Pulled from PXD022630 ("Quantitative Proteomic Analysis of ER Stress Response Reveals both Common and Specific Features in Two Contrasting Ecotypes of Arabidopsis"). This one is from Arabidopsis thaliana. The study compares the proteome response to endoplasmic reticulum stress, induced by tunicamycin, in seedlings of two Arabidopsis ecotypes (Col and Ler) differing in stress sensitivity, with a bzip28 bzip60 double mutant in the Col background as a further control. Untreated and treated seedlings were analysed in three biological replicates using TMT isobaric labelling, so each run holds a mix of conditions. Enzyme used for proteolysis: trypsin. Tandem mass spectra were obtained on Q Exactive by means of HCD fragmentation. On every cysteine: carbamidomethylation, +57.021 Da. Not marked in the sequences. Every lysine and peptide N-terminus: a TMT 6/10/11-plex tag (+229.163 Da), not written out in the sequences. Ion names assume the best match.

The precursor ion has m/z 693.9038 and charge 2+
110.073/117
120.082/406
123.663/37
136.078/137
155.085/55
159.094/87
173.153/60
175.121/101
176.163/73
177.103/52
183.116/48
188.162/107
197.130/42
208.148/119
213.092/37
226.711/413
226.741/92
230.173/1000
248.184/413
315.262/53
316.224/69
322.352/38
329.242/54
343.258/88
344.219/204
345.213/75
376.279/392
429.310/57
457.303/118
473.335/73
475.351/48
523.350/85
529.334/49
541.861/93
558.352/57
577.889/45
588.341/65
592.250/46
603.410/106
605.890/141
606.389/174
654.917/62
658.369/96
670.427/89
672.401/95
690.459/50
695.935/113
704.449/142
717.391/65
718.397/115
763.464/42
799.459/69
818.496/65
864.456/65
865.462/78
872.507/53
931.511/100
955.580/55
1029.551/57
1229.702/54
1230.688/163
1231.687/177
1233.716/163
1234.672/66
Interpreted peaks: cleaved tag at 230.173; imm. F at 120.082; y1 at 376.279; b1 at 344.219; b2 at 457.303; y3 at 670.427; y2 at 523.350; a1 at 316.224; y4 at 799.459; b5 at 864.456; b4 at 717.391; b3 at 588.341; a2 at 429.310
Assignment: NLMEFFK
Probability: 0.99
Chemical formula: C60[13C]8H105N11[15N]2O15S | Theoretical neutral mass: 1385.7783 Da | Matched intensity: 36% | Bond coverage: 6 of 6 | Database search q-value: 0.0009 | Protein: Phospholipid-transporting ATPase 3 (ALA3, Q9XIE6) | Position in protein: 421-427 | Measured neutral mass: 1385.793 Da | Order not shown by the fragments: none